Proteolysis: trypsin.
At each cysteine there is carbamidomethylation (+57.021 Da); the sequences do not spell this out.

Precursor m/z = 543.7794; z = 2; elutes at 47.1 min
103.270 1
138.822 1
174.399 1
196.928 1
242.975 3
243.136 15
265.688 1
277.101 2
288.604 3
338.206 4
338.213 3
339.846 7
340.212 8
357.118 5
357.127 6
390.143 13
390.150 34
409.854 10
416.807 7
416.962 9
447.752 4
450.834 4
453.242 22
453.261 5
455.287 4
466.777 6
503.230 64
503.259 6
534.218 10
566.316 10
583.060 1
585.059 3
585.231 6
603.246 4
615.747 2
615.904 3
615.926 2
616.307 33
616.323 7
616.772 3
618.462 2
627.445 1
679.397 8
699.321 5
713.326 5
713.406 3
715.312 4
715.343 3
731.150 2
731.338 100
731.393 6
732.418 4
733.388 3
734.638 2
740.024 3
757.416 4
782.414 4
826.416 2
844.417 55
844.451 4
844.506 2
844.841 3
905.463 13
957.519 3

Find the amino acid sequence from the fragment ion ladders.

Converting the precursor at m/z 543.7794 (2+) to neutral mass gives 1085.544 Da.

Beginning at water plus a proton (19.018), read the y ions from the C-terminus:
y(n) 390.143: +371.125 = an unassigned stretch
y(n) 503.230: +113.087 = L/I
y(n) 616.307: +113.077 = L/I
y(n) 731.338: +115.031 = D
y(n) 844.417: +113.079 = L/I
y(n) 957.519: +113.102 = L/I
Spacing between the final y ion and MH+: 129.03 = E

From these steps alone: ELLDLL<371.125>. Any L could be I.

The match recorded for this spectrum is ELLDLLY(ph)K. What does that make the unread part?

Gap 371.125 -> Y(ph)K (371.125)
The whole peptide comes to 1085.541 Da, against 1085.544 measured.

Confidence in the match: 0.99
Interpreted peaks: 243.136 b_2 | 338.206 b_3-H2O | 390.143 y_2 | 453.242 b_4-H2O | 455.287 int(LLDL) | 503.230 y_3 | 566.316 b_5-H2O | 585.231 int(DLLY(ph)) | 616.307 y_4 | 679.397 b_6-H2O | 713.326 y_5-H2O | 731.338 y_5 | 826.416 y_6-H2O | 844.417 y_6 | 957.519 y_7